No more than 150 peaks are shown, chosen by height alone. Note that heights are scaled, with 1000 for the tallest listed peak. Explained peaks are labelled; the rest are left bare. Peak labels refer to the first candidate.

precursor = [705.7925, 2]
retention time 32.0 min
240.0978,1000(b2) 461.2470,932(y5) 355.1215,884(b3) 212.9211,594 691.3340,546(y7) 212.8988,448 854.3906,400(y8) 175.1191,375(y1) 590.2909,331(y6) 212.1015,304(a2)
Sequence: (pyro)-QQDSDYTEGSAAR (prob. 0.99)
Mods: cyclisation to pyroglutamate on the N-terminus
Elemental formula: C56H83N17O26
Error: +0.7 ppm
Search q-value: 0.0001
Measured neutral mass: 1409.570 Da
Residues whose order the peaks leave open: Q1-Q2, S4-D5, G9-A12

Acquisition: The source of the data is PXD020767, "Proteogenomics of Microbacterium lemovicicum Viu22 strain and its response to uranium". The sample was taken from Microbacterium sp. LEw-1055. Recorded for this sample: strain: Viu22. Protein digestion was performed with trypsin. The instrument used was Q Exactive HF.